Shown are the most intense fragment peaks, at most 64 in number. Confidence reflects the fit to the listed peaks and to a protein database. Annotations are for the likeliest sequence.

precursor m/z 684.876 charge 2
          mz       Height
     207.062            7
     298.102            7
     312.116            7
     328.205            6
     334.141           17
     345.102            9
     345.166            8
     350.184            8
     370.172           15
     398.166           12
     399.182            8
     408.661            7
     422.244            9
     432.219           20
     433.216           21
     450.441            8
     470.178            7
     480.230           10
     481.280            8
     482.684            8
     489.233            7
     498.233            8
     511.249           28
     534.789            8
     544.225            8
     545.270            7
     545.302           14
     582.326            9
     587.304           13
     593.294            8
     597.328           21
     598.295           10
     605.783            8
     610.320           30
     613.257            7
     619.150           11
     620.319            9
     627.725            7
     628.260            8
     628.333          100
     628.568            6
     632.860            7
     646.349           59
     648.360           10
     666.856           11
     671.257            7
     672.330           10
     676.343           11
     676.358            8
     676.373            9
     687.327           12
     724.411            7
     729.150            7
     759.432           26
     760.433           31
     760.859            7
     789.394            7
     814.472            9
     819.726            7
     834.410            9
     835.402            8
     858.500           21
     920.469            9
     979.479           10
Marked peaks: y4 at 432.22 | y5 +I at 545.30 | y6 +T at 646.35 | y7 +I at 759.43 | y8 +V at 858.50 | y12^2 at 628.33 | b5 at 511.25 | b6 +V at 610.32 | b6-NH3 at 593.29 | a6 at 582.33 | precursor-NH3^2 at 676.36 | int PDGQ at 398.17
Match: LPDGQVITIGAER (very strong)
Backbone bonds with an ion: 6 of 12
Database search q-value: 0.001
Observed mass: 1367.737 Da
Residues whose order the peaks leave open: P2-Q5, G10-R13

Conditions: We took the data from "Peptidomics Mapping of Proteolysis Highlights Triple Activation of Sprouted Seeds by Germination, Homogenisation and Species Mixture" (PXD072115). These spectra were measured on timsTOF Pro.